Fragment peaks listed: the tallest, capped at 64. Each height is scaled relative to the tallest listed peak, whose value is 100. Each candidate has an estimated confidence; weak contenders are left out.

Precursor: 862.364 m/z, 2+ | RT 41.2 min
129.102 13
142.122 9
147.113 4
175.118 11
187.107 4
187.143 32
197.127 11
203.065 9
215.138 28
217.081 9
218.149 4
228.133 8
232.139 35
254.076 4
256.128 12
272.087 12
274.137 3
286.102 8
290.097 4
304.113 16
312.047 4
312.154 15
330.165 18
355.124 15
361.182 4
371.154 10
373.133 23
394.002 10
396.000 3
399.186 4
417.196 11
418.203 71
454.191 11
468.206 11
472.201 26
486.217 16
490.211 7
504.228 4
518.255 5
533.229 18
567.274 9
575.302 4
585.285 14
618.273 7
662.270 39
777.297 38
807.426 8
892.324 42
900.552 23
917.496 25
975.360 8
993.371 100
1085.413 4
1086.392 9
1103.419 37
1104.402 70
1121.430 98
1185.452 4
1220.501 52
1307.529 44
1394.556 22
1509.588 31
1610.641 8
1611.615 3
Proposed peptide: ITDSSVQTDDEDGEGR (0.99)
Modified residues: none | Calculated monoisotopic mass: 1722.7180 Da | Cleavages seen: 15 of 15 | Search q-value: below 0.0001 | Neutral mass: 1722.713 Da | Order taken from the database: none
Matched peaks:
129.102 13 unknown
142.122 9 unknown
147.113 4 unknown
175.118 11 y1
187.107 4 SV internal
187.143 32 a2
197.127 11 b2-18
203.065 9 DS internal
215.138 28 b2
217.081 9 TD internal
218.149 4 unknown
228.133 8 VQ internal
232.139 35 y2
254.076 4 unknown
256.128 12 SSV-18 internal
272.087 12 DSS-18 internal
274.137 3 SSV internal
286.102 8 TDS-18 internal
290.097 4 DSS internal
304.113 16 TDS internal
312.047 4 unknown
312.154 15 b3-18
330.165 18 b3
355.124 15 unknown
361.182 4 y3
371.154 10 unknown
373.133 23 unknown
394.002 10 unknown
396.000 3 unknown
399.186 4 b4-18
417.196 11 b4
418.203 71 y4
454.191 11 unknown
468.206 11 unknown
472.201 26 unknown
486.217 16 b5-18
490.211 7 unknown
504.228 4 b5
518.255 5 unknown
533.229 18 y5
567.274 9 unknown
575.302 4 unknown
585.285 14 b6-18
618.273 7 unknown
662.270 39 y6
777.297 38 y7
807.426 8 unknown
892.324 42 y8
900.552 23 unknown
917.496 25 unknown
975.360 8 y9-18
993.371 100 y9
1085.413 4 unknown
1086.392 9 unknown
1103.419 37 y10-18
1104.402 70 y10-17
1121.430 98 y10
1185.452 4 unknown
1220.501 52 y11
1307.529 44 y12
1394.556 22 y13
1509.588 31 y14
1610.641 8 y15
1611.615 3 unknown

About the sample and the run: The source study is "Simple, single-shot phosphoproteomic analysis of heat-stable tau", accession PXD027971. Organisms in this study: Macaca mulatta and Rattus norvegicus. Conditions of this sample: material: dorsolateral prefrontal cortex; time: 25.3 years of age; age group: aged; extract: heat-stable fraction, total lysate (unenriched). Digestion protease: trypsin. Measured on Q Exactive.